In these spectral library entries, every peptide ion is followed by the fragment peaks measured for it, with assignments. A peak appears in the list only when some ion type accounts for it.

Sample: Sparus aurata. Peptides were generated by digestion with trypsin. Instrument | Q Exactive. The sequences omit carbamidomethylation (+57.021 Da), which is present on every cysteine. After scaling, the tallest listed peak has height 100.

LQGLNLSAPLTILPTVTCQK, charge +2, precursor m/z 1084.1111
* 242.150 [18%] (b2)
* 285.156 [11%] (internal-GLN)
* 294.181 [9%] (internal-PLT-H2O)
* 299.172 [29%] (b3)
* 312.191 [7%] (internal-PLT)
* 425.275 [8%] (internal-PLTI)
* 435.202 [10%] (y3)
* 509.272 [20%] (b5-NH3)
* 526.299 [10%] (b5)
* 536.250 [24%] (y4)
* 538.360 [11%] (internal-PLTIL)
* 635.319 [9%] (y5)
* 639.385 [11%] (b6)
* 779.440 [7%] (b8-H2O)
* 833.419 [100%] (y7)
* 946.500 [32%] (y8)
* 1059.584 [10%] (y9)
* 1370.772 [99%] (y12)
* 1441.808 [17%] (y13)
* 1528.842 [23%] (y14)
* 1755.971 [10%] (y16)
ID confidence: 99%

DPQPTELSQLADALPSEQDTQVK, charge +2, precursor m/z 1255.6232
* 195.075 [7%] (b2-H2O)
* 226.117 [13%] (internal-PQ)
* 341.144 [9%] (b3)
* 441.233 [13%] (internal-PTEL)
* 442.192 [6%] (internal-PSEQ)
* 475.285 [13%] (y4)
* 557.218 [7%] (internal-PSEQD)
* 668.285 [15%] (b6)
* 718.364 [8%] (y6)
* 781.368 [13%] (b7)
* 868.402 [9%] (b8)
* 996.452 [10%] (b9)
* 1013.479 [9%] (y9-H2O)
* 1031.495 [100%] (y9)
* 1109.538 [9%] (b10)
* 1144.577 [21%] (y10)
* 1215.621 [21%] (y11)
* 1330.640 [18%] (y12)
* 1366.640 [9%] (b13)
* 1401.678 [34%] (y13)
* 1479.729 [13%] (b14)
* 1514.751 [8%] (y14)
* 1642.811 [9%] (y15)
* 1729.849 [18%] (y16)
* 1842.931 [12%] (y17)
* 2170.074 [14%] (y20)
ID confidence: 90%